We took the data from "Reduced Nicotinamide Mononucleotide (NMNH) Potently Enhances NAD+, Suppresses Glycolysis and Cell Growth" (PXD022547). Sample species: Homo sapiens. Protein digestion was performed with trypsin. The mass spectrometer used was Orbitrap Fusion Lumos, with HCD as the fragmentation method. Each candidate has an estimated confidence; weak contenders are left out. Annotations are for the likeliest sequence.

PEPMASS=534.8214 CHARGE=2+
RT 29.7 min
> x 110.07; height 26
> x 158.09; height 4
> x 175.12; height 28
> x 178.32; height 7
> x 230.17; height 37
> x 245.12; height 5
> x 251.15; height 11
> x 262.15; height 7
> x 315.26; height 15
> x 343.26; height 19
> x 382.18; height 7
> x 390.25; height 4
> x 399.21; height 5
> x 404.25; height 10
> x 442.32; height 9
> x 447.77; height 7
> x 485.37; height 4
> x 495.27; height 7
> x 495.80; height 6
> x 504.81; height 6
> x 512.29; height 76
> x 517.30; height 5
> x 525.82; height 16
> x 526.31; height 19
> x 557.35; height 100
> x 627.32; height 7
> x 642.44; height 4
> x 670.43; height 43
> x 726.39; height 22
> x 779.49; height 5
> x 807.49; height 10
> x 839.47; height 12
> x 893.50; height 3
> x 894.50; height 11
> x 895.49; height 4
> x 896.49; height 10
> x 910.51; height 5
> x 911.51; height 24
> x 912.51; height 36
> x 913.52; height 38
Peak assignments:
557.35 b(3)
512.29 y(4)
670.43 b(4)
230.17 cleaved tag
175.12 y(1)
110.07 immonium H
726.39 y(6)
526.31 precursor-NH3²⁺
343.26 b(1)
525.82 precursor-H2O²⁺
315.26 a(1)
251.15 internal LH
807.49 b(5)
404.25 b(5)²⁺
442.32 b(2)
495.27 y(4)-NH3
262.15 y(2)
382.18 y(3)-NH3
447.77 b(6)²⁺
627.32 y(5)
399.21 y(3)
779.49 a(5)
245.12 y(2)-NH3
642.44 a(4)
158.09 y(1)-NH3
Interpretation: (+229.16)-IVDLHSR [very high]
PTMs: a TMT 6/10/11-plex tag on the N-terminus | Theoretical neutral mass: 1067.6290 Da | Error: -0.7 ppm | Intensity explained: 74% | Bond coverage: 6 of 6 | Protein's organism: Homo sapiens | Measured neutral mass: 1067.628 Da